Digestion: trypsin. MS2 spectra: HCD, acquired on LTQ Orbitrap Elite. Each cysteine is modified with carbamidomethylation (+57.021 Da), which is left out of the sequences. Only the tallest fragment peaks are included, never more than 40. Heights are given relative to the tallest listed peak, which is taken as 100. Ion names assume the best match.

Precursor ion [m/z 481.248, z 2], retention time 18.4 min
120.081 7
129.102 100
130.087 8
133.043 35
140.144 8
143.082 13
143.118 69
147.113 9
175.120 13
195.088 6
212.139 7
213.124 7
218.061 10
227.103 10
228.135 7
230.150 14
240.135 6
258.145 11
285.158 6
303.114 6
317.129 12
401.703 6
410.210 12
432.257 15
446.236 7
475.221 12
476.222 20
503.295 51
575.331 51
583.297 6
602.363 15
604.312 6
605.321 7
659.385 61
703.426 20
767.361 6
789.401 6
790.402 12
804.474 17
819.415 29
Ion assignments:
175.120 y1 +R
432.257 y4 +SGL
503.295 y5 +A
602.363 y6 +V
659.385 y7 +G
819.415 y8 +C
410.210 y8 2+
143.082 b2 +AA
303.114 b3 +C
401.703 y8-NH3 2+
228.135 int GVA
240.135 int VAS-H2O
258.145 int VAS
317.129 int CGV
133.043 immonium C(cam)
Call: AACGVASGLR
Posterior probability: 0.99
Formula: C38H68N14O13S | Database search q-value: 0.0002